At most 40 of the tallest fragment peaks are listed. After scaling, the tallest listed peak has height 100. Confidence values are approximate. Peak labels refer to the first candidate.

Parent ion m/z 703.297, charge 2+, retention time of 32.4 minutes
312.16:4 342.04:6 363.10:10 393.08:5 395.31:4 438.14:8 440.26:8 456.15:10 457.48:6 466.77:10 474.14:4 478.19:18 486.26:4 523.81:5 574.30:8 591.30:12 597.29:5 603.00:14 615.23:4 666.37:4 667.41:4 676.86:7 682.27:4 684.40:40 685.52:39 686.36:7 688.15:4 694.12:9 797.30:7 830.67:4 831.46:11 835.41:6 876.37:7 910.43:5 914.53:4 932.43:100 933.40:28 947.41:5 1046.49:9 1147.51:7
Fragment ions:
* 342.04 = b3-18
* 363.10 = y3
* 456.15 = b4-18
* 466.77 = y8(2+)
* 474.14 = b4
* 478.19 = y4
* 523.81 = y9(2+)
* 591.30 = y5
* 682.27 = b6-18
* 694.12 = precursor-18(2+)
* 797.30 = b7-18
* 835.41 = y7
* 910.43 = b8-18
* 914.53 = y8-18
* 932.43 = y8
* 933.40 = y8 M+1
* 1046.49 = y9
* 1147.51 = y10
Shortlist:
* EETNPEDIDGMR	99%
Molecular formula: C55H88N16O25S | Theoretical neutral mass: 1404.5827 Da | Intensity explained: 56% | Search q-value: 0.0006 | Neutral mass: 1404.579 Da | Order not fixed by the main ion series: E6-D7, G10-R12

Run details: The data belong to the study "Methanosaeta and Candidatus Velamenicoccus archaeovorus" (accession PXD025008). The sample: run type: fraction series; organism: Methanosaeta and Candidatus Velamenicoccus archaeovorus (enrichment culture); material: cells; medium: methanogenic medium with limonene as carbon source; extract: 10 000 S pellet (10kS cells); fraction: gel slice 04. The digestion used trypsin. Data were collected with CID fragmentation on LTQ Orbitrap Velos. MS2 resolution: low (0.5 m/z tolerance).